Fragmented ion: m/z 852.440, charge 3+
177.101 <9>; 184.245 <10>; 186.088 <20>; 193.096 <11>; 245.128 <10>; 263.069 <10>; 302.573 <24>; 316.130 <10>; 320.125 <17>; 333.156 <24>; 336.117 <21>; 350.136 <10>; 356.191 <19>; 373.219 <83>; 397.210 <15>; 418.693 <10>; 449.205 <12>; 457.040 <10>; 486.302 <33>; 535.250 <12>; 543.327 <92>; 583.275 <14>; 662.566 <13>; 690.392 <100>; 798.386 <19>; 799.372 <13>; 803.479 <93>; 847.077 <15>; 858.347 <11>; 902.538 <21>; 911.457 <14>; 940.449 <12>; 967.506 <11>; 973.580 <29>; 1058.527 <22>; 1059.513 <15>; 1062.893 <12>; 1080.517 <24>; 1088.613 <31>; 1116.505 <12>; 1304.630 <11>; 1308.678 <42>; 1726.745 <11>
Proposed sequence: SSYPVAEADTLLGYDAVLFGIPTR
Certainty: 0.90
Modified residues: none
Elemental formula: C117H179N27O37
Calculated mass: 2554.2955 Da
Explained intensity: 65%
Taxon: Aspergillus brasiliensis
Annotation:
- 320.125: b3-H2O
- 336.117: internal-GYD
- 350.136: internal-YDA
- 356.191: y3-NH3
- 373.219: y3
- 397.210: internal-PVAE
- 449.205: internal-LGYD
- 486.302: y4
- 543.327: y5
- 690.392: y6
- 803.479: y7
- 902.538: y8
- 967.506: y18-NH3++
- 973.580: y9
- 1088.613: y10
- 1116.505: b11-H2O
- 1304.630: b13
- 1308.678: y12

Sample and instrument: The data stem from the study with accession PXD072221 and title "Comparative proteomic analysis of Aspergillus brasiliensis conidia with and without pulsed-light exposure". Origin (species): Aspergillus brasiliensis CBS 101740. Recorded for this sample: strain: CBS 101740; material: conidia; treatment: untreated control; dose: 0 J/cm2. Enzymatic digestion was performed using trypsin. Acquisition was done on Q Exactive HF.